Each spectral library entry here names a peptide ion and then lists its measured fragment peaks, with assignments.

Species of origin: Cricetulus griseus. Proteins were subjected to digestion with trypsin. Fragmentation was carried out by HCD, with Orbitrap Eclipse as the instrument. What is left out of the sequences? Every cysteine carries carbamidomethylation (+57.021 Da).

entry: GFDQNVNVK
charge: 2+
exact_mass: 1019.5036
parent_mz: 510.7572
mz: [177.1016,120.0805,816.4184,129.1020,147.1123,262.1497,110.0709,252.1081,205.0965,136.0755,759.4267,701.3889,573.3348,130.0856,341.2180,360.2240,159.0907,374.2400,175.1184,684.3672,365.1892,676.2880,758.3057,330.6967,660.3900,246.1818,244.0935,459.2954,201.1240,493.2883,235.1453,187.1443,347.1852,799.4007,733.3547,404.7223,501.7219,494.2728,414.2072,253.0949,563.3301,130.0657,285.0874,173.1283,186.1245,244.1666,427.7511,410.2167,133.0610,157.1332,792.4105,648.2950,210.0255,578.3023,820.4285,233.1658,691.3395,320.1261,502.2024,857.3729,742.3799,604.3091,466.2841,446.6741,358.1382,260.1965,763.3726,790.4077,502.2851,670.3169,240.1368,476.2599,214.1202,263.1044,209.0927,908.4426,215.1394,645.2860,702.4050,171.1129,181.0969,395.1768,195.1131,438.1610,718.4250,379.2227,115.0867,216.0974,822.3982,129.1133,837.4037,493.7231,207.1135,735.3720,357.2139,383.2059,234.1441,546.3005,492.2577,276.1661]
i: [1000,678,457,447,308,308,300,254,219,214,189,170,170,161,158,137,127,121,108,98,95,93,91,85,81,79,79,79,78,78,70,67,67,67,67,66,64,64,63,61,59,59,58,57,55,54,54,53,52,51,49,48,48,47,47,46,46,46,46,45,45,45,44,44,43,43,43,43,43,43,42,42,41,40,40,40,39,39,38,37,37,36,36,36,36,35,35,34,34,33,33,33,32,32,32,31,31,31,31,31]
assignment: ["a2","Imm-F","y7","y1-H2O","y1",null,null,null,"b2",null,null,"y6","y5","y1-NH3",null,"y3",null,null,null,"y6-NH3",null,null,"b7-NH3",null,null,"y2",null,"y4",null,null,null,null,null,"y7-NH3",null,null,null,null,null,null,null,null,null,null,null,null,null,null,null,null,null,null,null,null,null,null,null,"b3",null,"b8-NH3",null,null,null,null,"internal DQN",null,null,null,null,null,null,null,null,null,null,null,null,null,null,null,null,null,null,null,null,null,null,null,null,null,null,null,null,null,null,null,null,null,null,null]
ID confidence: 99%

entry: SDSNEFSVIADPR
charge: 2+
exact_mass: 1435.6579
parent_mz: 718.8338
mz: [272.1710,757.4202,904.4855,571.3195,747.4193,533.1801,670.3856,1065.5420,853.4138,203.0657,746.4165,1033.5316,175.1183,458.2367,934.4622,202.0816,516.1588,1064.5474,754.3890,331.1254,555.2779,1109.5361,200.1387,240.1335,652.3308,1265.6646,258.1428,173.1283,635.2287,524.2667,655.3599,244.0923,515.1736,175.0711,272.0943,978.5128,386.1286,870.4554,1012.4919,223.1556,603.8000,498.1476,404.1419,171.1119,645.2123,157.0596,701.2622,979.4973,1147.5504,1034.5144,848.3401,226.1179,290.0977,283.1422,387.1142,825.4114,387.1965,251.1494,663.2199,876.4469,1208.4739,572.3155,228.1340,831.3075,1029.5073,433.1675,697.3371,671.3789,977.4934,958.4567,611.2811,554.2699,255.1448,314.0972,617.2155,724.3636,680.2463,201.1229,347.1003,488.1626,768.3167,1234.5732,882.3580,1045.4078,461.1638,1063.5175,467.7341,1206.5806,1148.5166,478.1894,696.3604,662.2333,749.2610,354.1711,1015.5013,849.3268,341.1078,871.4338,1125.4867,310.1761]
i: [1000,247,236,121,108,83,80,80,76,70,67,62,57,48,48,47,45,43,43,39,38,38,36,36,35,31,31,31,31,30,29,29,29,28,28,27,27,26,25,25,25,24,24,24,23,23,23,23,23,22,22,22,22,22,22,22,22,21,21,21,21,21,21,20,19,19,19,19,19,18,18,18,17,17,17,17,16,16,16,16,16,16,15,15,15,15,15,15,15,14,14,14,13,13,13,13,13,13,13,13]
assignment: ["y2","y7","y8","y5",null,"b5","y6",null,null,"b2",null,"y9","y1","y4",null,"internal SN","b5-NH3",null,null,"internal SNE",null,null,null,null,null,null,null,null,null,null,null,"internal NE","b5-H2O","a2",null,null,"b4-H2O",null,null,null,null,null,"b4",null,null,null,null,null,null,null,"b8-H2O",null,"b3",null,"b4-NH3",null,"y3",null,"b6-NH3",null,null,null,null,null,null,null,null,null,null,null,null,null,"y2-NH3",null,null,null,"b6",null,null,null,null,null,null,null,null,null,null,null,null,"internal SNEF",null,"b6-H2O","b7-H2O",null,null,"b8-NH3",null,null,null,null]
ID confidence: 99%

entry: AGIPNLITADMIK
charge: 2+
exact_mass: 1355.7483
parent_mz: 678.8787
mz: [558.3083,159.1123,1115.6090,212.1029,791.4312,904.5155,325.1867,1018.5574,171.1489,314.1703,187.1077,147.1125,1158.5013,923.9846,393.2480,867.4392,577.3033,1159.5226,242.1499,799.3599,1019.5464,211.1434,948.5013,375.2116,199.1437,201.1226,740.3658,183.1479,187.1439,228.0973,391.2381,953.5026,184.1074,739.3567,310.1758,438.2713,624.3329,951.5725,549.2956,296.1980,819.4605,215.1393,930.4062,374.2079,856.4217,159.0926,197.1283,260.1965,276.1555,710.3344,272.1732,729.4382,143.0813,171.1133,228.1334,173.1276,807.4305,835.4511,216.1343,964.4821,839.5474,311.1729,251.1194,854.4279,506.2665,950.5599,959.4965,360.1580,207.1134,614.8481,1001.5306,858.4193,817.4485,565.2622,645.3271,185.1647,816.4565,1043.4661,725.3900,619.3536,1032.4878,1257.5753,730.4245,1283.6199,227.1766,427.2576,226.1177,626.3472,587.3245,631.3660,565.7552,287.1724,147.0772,500.2694,521.3141,590.2553,726.3740,235.1102,319.1413,482.2939]
i: [1000,713,705,625,563,445,423,375,359,301,260,250,238,213,171,171,168,167,165,149,137,133,131,130,129,120,106,100,100,99,99,97,96,96,93,92,91,91,91,90,89,88,87,86,80,80,79,79,79,78,77,77,75,74,73,71,69,68,66,66,66,66,65,64,64,61,59,59,58,57,57,56,55,55,55,53,53,53,52,52,52,52,52,51,51,51,48,48,48,47,47,47,47,46,46,46,45,45,45,45]
assignment: ["y10++",null,"y10",null,"y7","y8","internal IPN","y9",null,null,null,"y1",null,null,null,null,"y5",null,"b3",null,null,null,null,null,null,null,null,null,null,null,"y3",null,null,null,null,"internal IPNL",null,null,null,null,null,null,null,"y3-NH3",null,null,null,"y2",null,null,null,null,null,null,null,null,null,null,null,null,null,null,null,null,"y4",null,null,"internal DMI",null,"y11++","y9-NH3",null,null,null,null,null,null,null,null,null,null,null,null,null,null,null,null,null,null,null,null,null,null,null,null,null,null,null,null,null]
ID confidence: 99%

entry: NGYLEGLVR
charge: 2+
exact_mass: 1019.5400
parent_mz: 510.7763
mz: [173.1279,136.0753,120.0805,686.4193,627.3810,166.0861,778.4075,573.3337,147.1122,129.1017,201.1233,335.1335,175.1183,444.2918,276.1343,310.1768,726.4510,110.0708,130.0855,172.0714,777.4044,187.1079,528.3134,277.1187,228.1342,159.0914,170.0597,186.0872,916.4919,906.4892,216.0976,187.1441,850.4863,849.4791,812.4275,819.4653,131.1178,144.0765,735.4171,854.5176,242.1487,664.8260,294.1439,805.4190,702.2968,557.2768,331.1248,998.5095,215.1380,609.3700,276.0993,185.1658,317.1250,249.1594,128.1068,815.3807,231.1134,152.1063,501.7649,130.0656,834.4838,129.0662,246.1808,682.3906,599.3883,807.4052,183.1490,703.4218,811.4182,169.1328,215.1027,726.8121,290.1133,568.3677,143.1168,318.1052,158.0934,575.3564,571.3278,851.4645,292.1669,400.2124,656.3097,444.7297,169.0601,669.8123,405.2121,237.1205,117.1028,185.1284,442.2972,136.6804,163.8797,110.0628]
i: [1000,462,419,417,401,308,306,288,278,265,256,227,217,212,189,188,186,176,170,158,130,126,125,116,114,114,112,112,105,100,93,84,84,83,79,78,78,77,72,72,69,69,69,68,68,66,66,64,62,61,60,58,57,55,54,53,53,52,51,51,51,51,50,48,46,45,43,42,42,41,40,40,40,39,39,38,37,37,36,36,35,35,35,35,34,34,33,32,31,31,31,30,28,28]
assignment: [null,"Imm-Y",null,"y6",null,null,null,"y5",null,null,null,"b3","y1","y4",null,null,null,null,null,"b2",null,null,null,null,null,null,null,null,null,null,null,null,"y7 M+1","y7",null,null,null,"a2",null,null,null,null,null,null,null,null,null,null,null,null,null,null,"b3-H2O",null,null,null,null,null,"precursor-H2O++",null,null,null,null,null,null,null,null,null,null,null,null,null,null,null,null,"b3-NH3","y1-NH3",null,null,null,null,null,null,null,null,null,null,null,null,null,null,null,null,null]
ID confidence: 99%